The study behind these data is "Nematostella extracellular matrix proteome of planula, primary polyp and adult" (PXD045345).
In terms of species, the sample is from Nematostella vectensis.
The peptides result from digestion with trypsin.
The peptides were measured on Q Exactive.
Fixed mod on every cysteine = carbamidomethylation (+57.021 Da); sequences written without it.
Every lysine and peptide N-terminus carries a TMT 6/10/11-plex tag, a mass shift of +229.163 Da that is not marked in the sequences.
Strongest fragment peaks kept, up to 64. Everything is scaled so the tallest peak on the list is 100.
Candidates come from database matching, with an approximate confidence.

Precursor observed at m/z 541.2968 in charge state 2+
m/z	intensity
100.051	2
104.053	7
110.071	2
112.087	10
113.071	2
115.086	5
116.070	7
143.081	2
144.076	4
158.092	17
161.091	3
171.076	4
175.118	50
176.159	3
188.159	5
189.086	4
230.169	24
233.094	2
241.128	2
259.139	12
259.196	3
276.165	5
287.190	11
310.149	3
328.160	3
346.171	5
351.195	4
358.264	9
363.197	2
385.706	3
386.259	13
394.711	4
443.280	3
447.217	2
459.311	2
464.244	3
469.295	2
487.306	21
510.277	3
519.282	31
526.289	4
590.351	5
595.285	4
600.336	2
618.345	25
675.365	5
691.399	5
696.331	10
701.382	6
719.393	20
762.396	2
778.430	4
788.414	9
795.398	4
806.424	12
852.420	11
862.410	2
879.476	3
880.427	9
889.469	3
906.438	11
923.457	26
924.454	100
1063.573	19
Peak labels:
104.053  immonium M
112.087  immonium R-NH3
158.092  y1-NH3
161.091  TS-CO internal
171.076  TS-H2O internal
175.118  y1
189.086  TS internal
230.169  intact tag
233.094  TM internal
259.139  y2-NH3
259.196  a1
276.165  y2
287.190  b1
346.171  y3-NH3
358.264  a2
363.197  y3
386.259  b2
447.217  y4-NH3
459.311  a3
464.244  y4
469.295  b3-H2O
487.306  b3
590.351  a4
595.285  y5
600.336  b4-H2O
618.345  b4
691.399  a5
696.331  y6
701.382  b5-H2O
719.393  b5
778.430  a6
788.414  b6-H2O
795.398  y7
806.424  b6
889.469  b7-H2O
Peptide: GVTMTSTR
Conf.: 0.99
Mass error: -0.9 ppm; Matched intensity: 54%; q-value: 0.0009; Protein: Mitochondrial dicarboxylate carrier (NEMVEDRAFT_v1g189804, A7SH35); Residues: 175-182; Organism: Nematostella vectensis; Precursor neutral mass: 1080.579 Da; Order not shown by the fragments: none